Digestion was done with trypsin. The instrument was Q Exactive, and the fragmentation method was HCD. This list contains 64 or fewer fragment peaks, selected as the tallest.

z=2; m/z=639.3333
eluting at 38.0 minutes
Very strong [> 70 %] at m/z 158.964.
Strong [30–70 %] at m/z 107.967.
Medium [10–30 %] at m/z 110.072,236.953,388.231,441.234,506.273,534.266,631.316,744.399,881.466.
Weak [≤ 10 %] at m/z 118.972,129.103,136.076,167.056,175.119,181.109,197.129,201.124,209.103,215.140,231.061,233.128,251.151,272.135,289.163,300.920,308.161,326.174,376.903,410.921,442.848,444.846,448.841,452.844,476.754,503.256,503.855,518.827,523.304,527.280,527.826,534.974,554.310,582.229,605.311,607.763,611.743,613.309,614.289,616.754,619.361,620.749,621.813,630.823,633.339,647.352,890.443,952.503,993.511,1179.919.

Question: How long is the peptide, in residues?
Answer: Residue count: 11.

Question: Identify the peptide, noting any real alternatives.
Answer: (pyro)-QLTAHLQDVNR
How sure: firm
Other candidates: none close

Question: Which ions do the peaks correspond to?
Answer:
y1: 175.119
y2: 289.163
y3: 388.231
y4: 503.256
y5: 631.316
y6: 744.399
y7: 881.466
y7^2: 441.234
y8: 952.503
y8^2: 476.754
y9^2: 527.280
b3: 326.174
b5: 534.266
b6: 647.352
b8: 890.443
y2-17: 272.135
y5-18: 613.309
y5-17: 614.289
b3-18: 308.161
a2: 197.129
a5: 506.273
a6: 619.361
parent-17^2: 630.823
internal-AH-28: 181.109
internal-AH: 209.103
internal-LT: 215.140
internal-HL: 251.151
Imm-H: 110.072

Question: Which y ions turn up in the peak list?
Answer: y1, y2, y3, y4, y5, y6, y7, y8 and y9.

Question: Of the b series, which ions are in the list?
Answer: b3, b5, b6 and b8.